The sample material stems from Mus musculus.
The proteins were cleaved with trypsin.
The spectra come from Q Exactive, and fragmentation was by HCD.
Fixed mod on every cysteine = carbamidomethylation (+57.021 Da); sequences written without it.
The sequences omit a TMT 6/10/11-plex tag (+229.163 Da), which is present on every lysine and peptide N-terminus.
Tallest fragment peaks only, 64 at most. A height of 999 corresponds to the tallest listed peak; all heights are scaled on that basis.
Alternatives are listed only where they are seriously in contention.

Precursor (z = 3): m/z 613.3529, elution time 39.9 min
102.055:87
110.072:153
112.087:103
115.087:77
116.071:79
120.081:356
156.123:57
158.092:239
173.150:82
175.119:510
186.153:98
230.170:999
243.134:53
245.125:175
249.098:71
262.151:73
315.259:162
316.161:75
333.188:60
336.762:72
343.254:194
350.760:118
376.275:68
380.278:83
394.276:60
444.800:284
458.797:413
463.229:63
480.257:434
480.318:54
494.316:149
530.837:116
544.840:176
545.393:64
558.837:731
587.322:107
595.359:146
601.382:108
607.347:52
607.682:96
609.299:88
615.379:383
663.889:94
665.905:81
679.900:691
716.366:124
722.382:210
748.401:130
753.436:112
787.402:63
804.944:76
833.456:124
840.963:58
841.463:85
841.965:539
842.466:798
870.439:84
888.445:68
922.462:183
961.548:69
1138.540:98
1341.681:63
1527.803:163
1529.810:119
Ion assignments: 175.119 y1, 262.151 y2, 333.188 y3, 480.257 y4, 609.299 y5, 722.382 y6, 922.462 y8, 1138.540 y10, 748.401 y11(2+), 343.254 b1, 350.760 b2(2+), 394.276 b3(2+), 458.797 b4(2+), 494.316 b5(2+), 558.837 b6(2+), 615.379 b7(2+), 679.900 b8(2+), 753.436 b9(2+), 158.092 y1-NH3, 245.125 y2-NH3, 316.161 y3-NH3, 463.229 y4-NH3, 315.259 a1, 607.347 prec-H2O(3+), 607.682 prec-NH3(3+), 243.134 internal EL, 102.055 imm. E, 112.087 imm. R-NH3, 120.081 imm. F, 230.170 tag ion
First choice: IKSEAELEFASR
Reliability: 0.99
Elemental formula: C76[13C]8H138N18[15N]2O25
Calculated monoisotopic mass: 1837.0351 Da
Share of listed intensity explained: 61%
Order not fixed by the main ion series: none